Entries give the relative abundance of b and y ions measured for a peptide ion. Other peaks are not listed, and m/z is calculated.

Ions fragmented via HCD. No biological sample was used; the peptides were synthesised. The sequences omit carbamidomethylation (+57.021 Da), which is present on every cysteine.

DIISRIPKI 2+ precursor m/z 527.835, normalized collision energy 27
229.118(600)[b2]  260.197(53)[y2]  293.171(13)[b5++]  342.202(80)[b3]  349.713(27)[b6++]  357.250(373)[y3]  398.240(27)[b7++]  413.779(453)[y7++]
429.234(13)[b4]  462.287(40)[b8++]  470.321(213)[y8++]  585.336(200)[b5]  626.435(53)[y5]  698.420(693)[b6]  713.467(693)[y6]  795.472(27)[b7]
826.551(1000)[y7]  923.567(133)[b8]

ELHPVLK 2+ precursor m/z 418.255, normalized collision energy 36
147.113(786)[y1]  228.663(12)[y4++]  243.134(24)[b2]  260.197(1000)[y2]  297.192(190)[y5++]  359.265(190)[y3]  380.193(726)[b3]  456.318(869)[y4]
477.246(95)[b4]  576.314(71)[b5]  593.377(83)[y5]

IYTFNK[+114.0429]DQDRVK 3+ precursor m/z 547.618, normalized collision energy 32
147.113(110)[y1]  246.181(50)[y2]  277.155(110)[b2]  378.202(30)[b3]  402.282(150)[y3]  501.770(90)[y7++]  517.309(60)[y4]  558.791(230)[y8++]
632.326(350)[y9++]  645.368(190)[y5]  682.849(1000)[y10++]  760.395(240)[y6]  764.381(610)[y11++]  1002.533(170)[y7]  1116.576(200)[y8]  1263.644(50)[y9]